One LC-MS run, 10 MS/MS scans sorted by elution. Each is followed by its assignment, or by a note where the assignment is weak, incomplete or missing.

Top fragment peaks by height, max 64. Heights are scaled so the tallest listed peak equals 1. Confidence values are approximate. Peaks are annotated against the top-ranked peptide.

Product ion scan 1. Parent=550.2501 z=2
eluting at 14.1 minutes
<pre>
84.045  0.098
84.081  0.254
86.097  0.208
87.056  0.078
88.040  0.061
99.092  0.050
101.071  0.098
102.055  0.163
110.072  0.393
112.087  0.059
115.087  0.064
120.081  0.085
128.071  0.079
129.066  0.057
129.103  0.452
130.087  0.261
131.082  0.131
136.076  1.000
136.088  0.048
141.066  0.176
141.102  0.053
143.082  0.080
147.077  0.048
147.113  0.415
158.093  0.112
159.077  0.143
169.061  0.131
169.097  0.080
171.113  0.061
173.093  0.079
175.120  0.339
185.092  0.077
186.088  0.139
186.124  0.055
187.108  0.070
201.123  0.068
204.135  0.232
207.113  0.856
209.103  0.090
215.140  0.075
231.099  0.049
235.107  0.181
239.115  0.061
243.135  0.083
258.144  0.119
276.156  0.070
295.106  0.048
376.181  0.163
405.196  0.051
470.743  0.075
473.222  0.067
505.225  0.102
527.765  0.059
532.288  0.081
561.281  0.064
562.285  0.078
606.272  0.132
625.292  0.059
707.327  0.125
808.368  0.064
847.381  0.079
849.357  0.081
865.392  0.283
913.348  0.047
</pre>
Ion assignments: 136.08 imm(Y); 207.11 a2+; 129.10 y1-H2O+; 147.11 y1+; 865.39 y9+; 130.09 y1-NH3+; 84.08 imm(K-NH3); 204.14 y2+; 235.11 b2+; 141.07 int. GT-H2O; 376.18 y4+; 102.06 imm(E); 159.08 int. GT; 606.27 y6+; 131.08 int. GT-CO; 707.33 y7+; 505.23 y5+; 84.05 imm(E-H2O); 847.38 y9-H2O+; 187.11 y2-NH3+; 808.37 y8+; 88.04 imm(D); 186.12 y2-H2O+; 231.10 int. TE
Proposed peptides:
1. AYGTTTEGDGK	secure, 99%
Mass error: +2.5 ppm | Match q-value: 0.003 | Observed mass: 1098.486 Da

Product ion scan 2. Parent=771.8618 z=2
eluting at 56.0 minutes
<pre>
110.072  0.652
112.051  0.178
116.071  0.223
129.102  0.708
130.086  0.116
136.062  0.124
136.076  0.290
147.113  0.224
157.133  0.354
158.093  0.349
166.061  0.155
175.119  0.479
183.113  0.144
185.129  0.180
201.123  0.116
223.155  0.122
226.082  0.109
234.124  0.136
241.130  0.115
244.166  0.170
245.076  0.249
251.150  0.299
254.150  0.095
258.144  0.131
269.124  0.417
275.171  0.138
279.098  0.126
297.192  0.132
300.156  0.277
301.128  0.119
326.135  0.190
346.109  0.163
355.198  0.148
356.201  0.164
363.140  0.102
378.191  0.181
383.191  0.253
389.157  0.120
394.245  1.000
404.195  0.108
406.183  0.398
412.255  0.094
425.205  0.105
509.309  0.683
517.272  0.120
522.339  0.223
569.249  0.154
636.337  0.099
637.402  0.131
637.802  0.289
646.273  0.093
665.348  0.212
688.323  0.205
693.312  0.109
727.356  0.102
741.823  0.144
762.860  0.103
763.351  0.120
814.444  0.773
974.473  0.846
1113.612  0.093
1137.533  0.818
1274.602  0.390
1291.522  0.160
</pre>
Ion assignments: 974.47 y8+; 1137.53 y9+; 814.44 y7+; 110.07 imm(H); 175.12 y1+; 269.12 b2+; 406.18 b3+; 1274.60 y10+; 158.09 y1-NH3+; 136.08 imm(Y); 637.80 y10++; 378.19 a3+; 569.25 b4+; 183.11 int. TV-H2O; 389.16 b3-NH3+; 517.27 y4+; 763.35 precursor-NH3++; 301.13 int. HY; 201.12 int. TV; 241.13 a2+; 693.31 y11-NH3++; 762.86 precursor-H2O++
Proposed peptides:
1. (+26)-NQHYC(cam)PTVNVER	probable, 85%
Mass error: +2.9 ppm | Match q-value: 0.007 | Observed mass: 1541.709 Da

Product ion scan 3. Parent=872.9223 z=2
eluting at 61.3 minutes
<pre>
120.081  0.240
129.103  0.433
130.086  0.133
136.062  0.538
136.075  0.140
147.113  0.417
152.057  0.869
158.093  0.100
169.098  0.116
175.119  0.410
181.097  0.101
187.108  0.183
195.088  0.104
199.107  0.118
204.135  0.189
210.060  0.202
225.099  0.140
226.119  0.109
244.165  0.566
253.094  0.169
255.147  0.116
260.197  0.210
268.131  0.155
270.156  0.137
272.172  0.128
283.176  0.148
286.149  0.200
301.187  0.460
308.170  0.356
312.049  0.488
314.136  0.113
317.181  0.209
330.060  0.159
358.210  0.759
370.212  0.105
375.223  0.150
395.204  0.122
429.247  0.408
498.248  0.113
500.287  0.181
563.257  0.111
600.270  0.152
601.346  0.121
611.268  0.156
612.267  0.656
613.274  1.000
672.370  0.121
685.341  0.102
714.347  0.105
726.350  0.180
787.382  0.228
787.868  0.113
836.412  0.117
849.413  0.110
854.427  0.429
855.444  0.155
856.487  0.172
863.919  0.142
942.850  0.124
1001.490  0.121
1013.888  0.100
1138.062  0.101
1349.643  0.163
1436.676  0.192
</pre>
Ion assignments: 358.21 y4+; 301.19 y3+; 129.10 y1-H2O+; 147.11 y1+; 429.25 y5+; 308.17 b3+; 120.08 imm(F); 787.38 y9+; 1436.68 y15+; 204.14 y2+; 187.11 y2-NH3+; 500.29 y6+; 1349.64 y14+; 283.18 y3-H2O+; 863.92 precursor-NH3++; 130.09 y1-NH3+; 395.20 b4+; 672.37 y8+; 1001.49 y11+; 563.26 b11-H2O++; 226.12 int. AGP
Proposed peptides:
1. LGHSNSFDVDATAAGPGK picked at isotope +1	secure, 99%
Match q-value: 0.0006 | Observed mass: 1743.830 Da (M+1 peak)

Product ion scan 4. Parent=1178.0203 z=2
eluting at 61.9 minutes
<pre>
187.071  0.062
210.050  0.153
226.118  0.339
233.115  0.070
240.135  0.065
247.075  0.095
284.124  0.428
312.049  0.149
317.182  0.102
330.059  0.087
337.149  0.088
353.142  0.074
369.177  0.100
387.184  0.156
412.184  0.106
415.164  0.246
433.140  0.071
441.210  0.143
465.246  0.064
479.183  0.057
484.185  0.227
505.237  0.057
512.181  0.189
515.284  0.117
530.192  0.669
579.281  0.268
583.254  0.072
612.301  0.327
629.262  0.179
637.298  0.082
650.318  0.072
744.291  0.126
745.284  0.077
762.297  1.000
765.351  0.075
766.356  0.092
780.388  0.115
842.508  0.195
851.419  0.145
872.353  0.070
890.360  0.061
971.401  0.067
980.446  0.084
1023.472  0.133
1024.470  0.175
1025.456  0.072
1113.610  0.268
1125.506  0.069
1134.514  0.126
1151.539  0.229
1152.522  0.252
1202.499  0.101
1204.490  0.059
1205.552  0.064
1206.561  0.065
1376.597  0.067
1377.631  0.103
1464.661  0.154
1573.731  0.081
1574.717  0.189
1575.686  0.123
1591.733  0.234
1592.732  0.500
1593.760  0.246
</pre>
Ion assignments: 762.30 y7+; 530.19 int. PGEMD; 1592.73 b15+; 284.12 int. PGE; 612.30 b5+; 1152.52 b11+; 415.16 int. PGEM; 1574.72 b15-H2O+; 629.26 int. PGEMDV; 1024.47 b10+ isotope; 387.18 b3+; 1464.66 b14+; 851.42 b8+; 441.21 int. PQSQ; 1023.47 b10+; 1134.51 b11-H2O+; 744.29 y7-H2O+; 1575.69 b15-NH3+; 780.39 b7+; 412.18 int. QPGE; 1377.63 b13+; 1202.50 y11+; 369.18 b3-H2O+; 433.14 int. GEMD; 872.35 y8-H2O+; 233.12 y2+; 240.14 b2-H2O+; 465.25 int. PQPAA; 890.36 y8+; 479.18 y4+
Proposed peptides:
1. KEEPQPAAGDQ(deam)PQSQPGEMDVD picked at isotope +1	favoured, 75%
2. KEEPQPAAGDQPQSQPGEMDVD picked at isotope +2	outside chance, 10%
The 1 Da shift has two readings: isotope or deamidation.
Observed mass: 2354.026 Da (M+1 peak)

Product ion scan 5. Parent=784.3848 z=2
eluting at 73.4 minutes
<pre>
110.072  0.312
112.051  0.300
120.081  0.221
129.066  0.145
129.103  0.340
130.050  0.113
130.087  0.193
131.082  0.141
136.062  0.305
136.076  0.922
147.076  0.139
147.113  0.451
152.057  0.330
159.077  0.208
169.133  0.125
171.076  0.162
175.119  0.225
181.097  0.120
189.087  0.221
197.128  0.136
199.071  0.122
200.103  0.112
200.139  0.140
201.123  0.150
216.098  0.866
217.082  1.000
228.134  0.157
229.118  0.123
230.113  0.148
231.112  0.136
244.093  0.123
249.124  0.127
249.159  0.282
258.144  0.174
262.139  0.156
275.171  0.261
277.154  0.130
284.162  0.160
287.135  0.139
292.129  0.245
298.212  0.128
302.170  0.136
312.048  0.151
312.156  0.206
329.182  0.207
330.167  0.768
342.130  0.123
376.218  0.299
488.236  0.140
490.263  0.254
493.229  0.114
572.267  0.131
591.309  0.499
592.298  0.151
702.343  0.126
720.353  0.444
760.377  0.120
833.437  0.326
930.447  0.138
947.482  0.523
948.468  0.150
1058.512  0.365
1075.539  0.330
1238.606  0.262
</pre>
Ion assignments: 217.08 b2+; 136.08 imm(Y); 216.10 int. TN; 330.17 b3+; 947.48 y8+; 591.31 y5+; 147.11 y1+; 720.35 y6+; 1058.51 y9-NH3+; 129.10 y1-H2O+; 1075.54 y9+; 833.44 y7+; 376.22 y3+; 249.16 int. LY-CO; 1238.61 y10+; 275.17 y2+; 490.26 y4+; 292.13 int. YQ; 189.09 a2+; 312.16 b3-H2O+; 130.09 y1-NH3+; 258.14 y2-NH3+; 228.13 int. NL; 201.12 int. N(deam)L-CO; 230.11 int. TQ; 200.14 int. NL-CO; 930.45 y8-NH3+; 302.17 a3+; 277.15 int. LY; 702.34 y6-H2O+; 229.12 int. N(deam)L; 199.07 b2-H2O+; 493.23 b4+
Proposed peptides:
1. TN(deam)LYQNLETNTQK	secure, 98%
Mass error: +1.6 ppm | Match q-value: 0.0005 | Observed mass: 1566.755 Da

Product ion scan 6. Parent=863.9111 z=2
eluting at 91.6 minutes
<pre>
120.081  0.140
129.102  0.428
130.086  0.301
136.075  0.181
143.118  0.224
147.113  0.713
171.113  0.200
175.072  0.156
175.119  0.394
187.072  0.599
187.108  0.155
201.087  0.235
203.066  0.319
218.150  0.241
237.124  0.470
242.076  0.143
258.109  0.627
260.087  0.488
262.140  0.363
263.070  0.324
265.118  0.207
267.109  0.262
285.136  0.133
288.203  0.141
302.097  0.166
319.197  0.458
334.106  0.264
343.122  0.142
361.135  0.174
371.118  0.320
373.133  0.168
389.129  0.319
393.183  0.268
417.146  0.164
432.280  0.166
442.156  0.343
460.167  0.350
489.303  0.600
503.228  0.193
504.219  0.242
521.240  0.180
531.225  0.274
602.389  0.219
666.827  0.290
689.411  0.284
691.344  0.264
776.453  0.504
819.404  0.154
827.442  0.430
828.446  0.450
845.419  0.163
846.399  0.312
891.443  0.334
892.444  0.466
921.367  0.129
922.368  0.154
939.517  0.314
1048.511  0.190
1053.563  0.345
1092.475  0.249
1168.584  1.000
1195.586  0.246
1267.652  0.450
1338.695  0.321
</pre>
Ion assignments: 147.11 y1+; 237.12 a2+; 129.10 y1-H2O+; 262.14 y2+; 130.09 y1-NH3+; 666.83 y11++; 531.23 b4+; 393.18 y3+; 691.34 y6+; 1092.48 b9+; 1195.59 y10+; 504.22 y4-NH3+; 265.12 b2+; 503.23 y4-H2O+; 1048.51 y9+; 136.08 imm(Y); 521.24 y4+; 922.37 b7+; 120.08 imm(F)
Proposed peptides:
1. TYEHFN(deam)EIGIQMDK picked at isotope +1	favoured, 65%
2. TYEHFNEIGIQMDK picked at isotope +2	outside chance, 25%
The 1 Da shift has two readings: isotope or deamidation.
Observed mass: 1725.808 Da (M+1 peak)

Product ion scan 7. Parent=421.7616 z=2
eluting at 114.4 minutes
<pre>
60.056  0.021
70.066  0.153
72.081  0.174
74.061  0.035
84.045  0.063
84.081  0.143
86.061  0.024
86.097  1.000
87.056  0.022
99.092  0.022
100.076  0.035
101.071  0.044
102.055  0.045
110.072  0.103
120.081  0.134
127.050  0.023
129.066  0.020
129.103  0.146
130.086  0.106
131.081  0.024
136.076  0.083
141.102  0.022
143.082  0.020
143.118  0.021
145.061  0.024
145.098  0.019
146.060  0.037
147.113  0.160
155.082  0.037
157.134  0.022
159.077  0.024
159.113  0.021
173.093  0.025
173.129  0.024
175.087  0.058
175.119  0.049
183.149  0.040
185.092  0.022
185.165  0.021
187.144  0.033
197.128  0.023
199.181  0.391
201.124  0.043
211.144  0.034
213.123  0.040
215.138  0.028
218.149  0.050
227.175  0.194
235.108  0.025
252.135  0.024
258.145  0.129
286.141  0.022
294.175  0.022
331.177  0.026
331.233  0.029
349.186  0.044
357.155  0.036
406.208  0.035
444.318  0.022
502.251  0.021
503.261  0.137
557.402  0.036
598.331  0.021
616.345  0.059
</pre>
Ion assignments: 86.10 imm(L/I); 199.18 a2+; 227.18 b2+; 147.11 y1+; 70.07 imm(P); 129.10 y1-H2O+; 84.08 imm(K-NH3); 503.26 y4+; 130.09 y1-NH3+; 616.35 y5+; 349.19 y2+; 183.15 int. LP-CO; 155.08 int. PG; 357.16 int. PGW(ox); 406.21 y3+; 211.14 int. LP; 331.18 y2-H2O+; 252.14 y4++
Proposed peptides:
1. LILPGW(ox)K	probable, 90%
Mass error: +2.9 ppm | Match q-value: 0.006 | Observed mass: 841.509 Da

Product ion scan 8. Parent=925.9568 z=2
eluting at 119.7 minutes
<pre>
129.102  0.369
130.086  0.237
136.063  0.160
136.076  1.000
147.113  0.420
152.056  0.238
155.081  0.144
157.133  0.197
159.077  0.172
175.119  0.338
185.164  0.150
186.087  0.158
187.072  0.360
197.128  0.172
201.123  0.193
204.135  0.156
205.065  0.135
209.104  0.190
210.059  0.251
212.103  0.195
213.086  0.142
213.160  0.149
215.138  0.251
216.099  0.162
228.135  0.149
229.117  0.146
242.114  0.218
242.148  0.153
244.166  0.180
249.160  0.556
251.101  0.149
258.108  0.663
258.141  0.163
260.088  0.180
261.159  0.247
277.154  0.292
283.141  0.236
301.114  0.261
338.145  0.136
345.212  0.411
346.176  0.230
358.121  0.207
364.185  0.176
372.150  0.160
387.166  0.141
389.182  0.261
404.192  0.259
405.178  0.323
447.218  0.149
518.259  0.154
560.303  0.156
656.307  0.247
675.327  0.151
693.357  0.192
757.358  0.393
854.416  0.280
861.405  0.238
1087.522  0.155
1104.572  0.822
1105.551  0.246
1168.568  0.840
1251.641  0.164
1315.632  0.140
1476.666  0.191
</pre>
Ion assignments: 136.08 imm(Y); 1168.57 y10+; 1104.57 y10-CH4SO+; 249.16 a2+; 147.11 y1+; 757.36 y6+; 129.10 y1-H2O+; 405.18 y3-NH3+; 277.15 b2+; 656.31 y5+; 130.09 y1-NH3+; 346.18 b3-H2O+; 693.36 y6-CH4SO+; 364.19 b3+; 1251.64 y11-CH4SO+; 258.14 y2-NH3+; 518.26 b5-H2O+; 1315.63 y11+
Proposed peptides:
1. LYSATFPNTVTSFM(ox)QK	probable, 90%
Mass error: +3.8 ppm | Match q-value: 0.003 | Observed mass: 1849.899 Da

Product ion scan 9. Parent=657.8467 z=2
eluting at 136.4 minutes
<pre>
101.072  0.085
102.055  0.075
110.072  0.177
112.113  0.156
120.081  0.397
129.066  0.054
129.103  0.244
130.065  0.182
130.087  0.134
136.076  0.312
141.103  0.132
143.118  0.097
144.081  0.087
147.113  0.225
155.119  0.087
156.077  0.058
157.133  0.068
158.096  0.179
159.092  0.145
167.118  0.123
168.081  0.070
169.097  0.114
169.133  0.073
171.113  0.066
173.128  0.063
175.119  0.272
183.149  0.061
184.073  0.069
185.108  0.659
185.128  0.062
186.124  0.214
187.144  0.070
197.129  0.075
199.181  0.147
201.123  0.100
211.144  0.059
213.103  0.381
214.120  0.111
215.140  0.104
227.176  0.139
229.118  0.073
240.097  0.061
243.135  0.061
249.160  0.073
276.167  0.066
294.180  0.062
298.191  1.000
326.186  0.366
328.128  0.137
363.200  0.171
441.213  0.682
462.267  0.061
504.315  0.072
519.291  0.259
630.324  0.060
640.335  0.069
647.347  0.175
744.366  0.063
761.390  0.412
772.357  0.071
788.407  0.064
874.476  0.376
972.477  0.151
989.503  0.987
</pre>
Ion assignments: 298.19 a2+; 989.50 y9+; 441.21 b3+; 761.39 y7+; 874.48 y8+; 326.19 b2+; 175.12 y1+; 519.29 y5+; 647.35 y6+; 363.20 y3+; 112.11 a1+; 972.48 y9-NH3+; 159.09 imm(W); 201.12 int. DL-CO; 101.07 imm(Q); 229.12 int. DL; 276.17 y2+; 744.37 y7-NH3+; 462.27 y4+; 630.32 y6-NH3+
Proposed peptides:
1. (+26)-LWDLNQGVSTR	probable, 85%
Mass error: +4.6 ppm | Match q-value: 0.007 | Observed mass: 1313.679 Da

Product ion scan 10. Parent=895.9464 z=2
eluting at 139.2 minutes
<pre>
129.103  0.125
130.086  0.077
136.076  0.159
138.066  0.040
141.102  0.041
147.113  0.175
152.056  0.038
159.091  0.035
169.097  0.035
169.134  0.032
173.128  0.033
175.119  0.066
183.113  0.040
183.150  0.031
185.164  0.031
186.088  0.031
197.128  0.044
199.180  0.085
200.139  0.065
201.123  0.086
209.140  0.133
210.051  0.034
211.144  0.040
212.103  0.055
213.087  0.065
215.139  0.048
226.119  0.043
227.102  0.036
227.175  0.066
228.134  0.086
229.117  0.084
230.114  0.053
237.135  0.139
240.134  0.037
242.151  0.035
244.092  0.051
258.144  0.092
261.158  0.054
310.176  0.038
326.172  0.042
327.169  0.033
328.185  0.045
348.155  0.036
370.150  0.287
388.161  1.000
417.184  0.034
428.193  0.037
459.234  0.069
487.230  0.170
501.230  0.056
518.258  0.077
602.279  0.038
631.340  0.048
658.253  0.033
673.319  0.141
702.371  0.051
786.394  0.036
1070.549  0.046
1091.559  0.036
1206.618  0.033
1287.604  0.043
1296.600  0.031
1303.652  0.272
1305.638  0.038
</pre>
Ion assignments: 388.16 b3+; 370.15 b3-H2O+; 1303.65 y11+; 147.11 y1+; 487.23 b4+; 136.08 imm(Y); 673.32 int. PDIFEA; 237.14 int. HV; 209.14 int. HV-CO; 129.10 y1-H2O+; 258.14 y2-H2O+; 201.12 int. DI-CO; 229.12 int. DI; 518.26 y4+; 130.09 y1-NH3+; 459.23 a4+; 213.09 int. PD; 501.23 y4-NH3+; 261.16 int. IF; 244.09 int. NE; 702.37 y6+; 631.34 y5+; 197.13 int. VP; 326.17 int. PDI; 602.28 int. PDIFE; 1091.56 y9+; 348.16 int. FEA; 242.15 int. IQ; 169.13 int. VP-CO
Proposed peptides:
1. SYHVPDIFEAIQNEK picked at isotope +1	secure, 99%
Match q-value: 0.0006 | Observed mass: 1789.878 Da (M+1 peak)

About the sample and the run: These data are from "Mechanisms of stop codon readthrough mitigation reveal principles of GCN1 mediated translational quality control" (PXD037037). Organisms in this study: Caenorhabditis elegans and Homo sapiens. The protease here was trypsin. Fragment spectra were generated by HCD and measured on Q Exactive HF.